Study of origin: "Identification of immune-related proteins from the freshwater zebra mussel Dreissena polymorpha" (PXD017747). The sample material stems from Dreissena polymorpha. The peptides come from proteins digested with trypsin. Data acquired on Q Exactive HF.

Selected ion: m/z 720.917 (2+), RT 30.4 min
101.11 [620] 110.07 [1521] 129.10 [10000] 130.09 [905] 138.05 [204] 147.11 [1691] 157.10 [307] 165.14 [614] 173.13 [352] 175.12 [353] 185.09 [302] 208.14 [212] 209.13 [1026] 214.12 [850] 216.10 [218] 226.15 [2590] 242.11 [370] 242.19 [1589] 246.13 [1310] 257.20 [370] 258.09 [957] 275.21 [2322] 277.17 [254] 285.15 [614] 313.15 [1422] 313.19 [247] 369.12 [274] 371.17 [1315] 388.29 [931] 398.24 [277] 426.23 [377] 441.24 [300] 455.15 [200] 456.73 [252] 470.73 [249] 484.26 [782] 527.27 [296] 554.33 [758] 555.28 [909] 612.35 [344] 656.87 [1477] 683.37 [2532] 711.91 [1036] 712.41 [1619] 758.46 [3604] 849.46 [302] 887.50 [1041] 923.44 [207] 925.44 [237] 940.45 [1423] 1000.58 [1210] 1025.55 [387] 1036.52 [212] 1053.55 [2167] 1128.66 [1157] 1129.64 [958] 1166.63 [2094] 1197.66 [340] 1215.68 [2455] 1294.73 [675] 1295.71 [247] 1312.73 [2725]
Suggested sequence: KPSGAIEPC(+57.02)ILKK
Match confidence: 0.99
PTMs: carbamidomethylation on C9 | Calculated mass: 1439.8170 Da | Bond coverage: 10 of 12 | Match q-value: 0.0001 | Order taken from the database: G4-A5, P8-C9
What each peak is:
101.11 [620](a1) 110.07 [1521](?) 129.10 [10000](y1-H2O) 130.09 [905](y1-NH3) 138.05 [204](?) 147.11 [1691](y1) 157.10 [307](int. PS-CO) 165.14 [614](?) 173.13 [352](?) 175.12 [353](?) 185.09 [302](int. PS) 208.14 [212](b2-H2O) 209.13 [1026](b2-NH3) 214.12 [850](?) 216.10 [218](int. SGA) 226.15 [2590](b2) 242.11 [370](int. PSG) 242.19 [1589](int. LK) 246.13 [1310](?) 257.20 [370](y2-H2O) 258.09 [957](int. PC(+57.02)) 275.21 [2322](y2) 277.17 [254](?) 285.15 [614](?) 313.15 [1422](int. PSGA) 313.19 [247](b3) 369.12 [274](?) 371.17 [1315](int. PC(+57.02)I) 388.29 [931](y3) 398.24 [277](?) 426.23 [377](int. PSGAI) 441.24 [300](b5) 455.15 [200](?) 456.73 [252](?) 470.73 [249](b9++) 484.26 [782](int. PC(+57.02)IL) 527.27 [296](b10++) 554.33 [758](b6) 555.28 [909](int. PSGAIE) 612.35 [344](int. PC(+57.02)ILK) 656.87 [1477](y12++) 683.37 [2532](b7) 711.91 [1036](precursor-H2O++) 712.41 [1619](precursor-NH3++) 758.46 [3604](y6) 849.46 [302](?) 887.50 [1041](y7) 923.44 [207](b9-NH3) 925.44 [237](?) 940.45 [1423](b9) 1000.58 [1210](y8) 1025.55 [387](a10) 1036.52 [212](b10-NH3) 1053.55 [2167](b10) 1128.66 [1157](y10) 1129.64 [958](?) 1166.63 [2094](b11) 1197.66 [340](y11-H2O) 1215.68 [2455](y11) 1294.73 [675](b12) 1295.71 [247](y12-NH3) 1312.73 [2725](y12)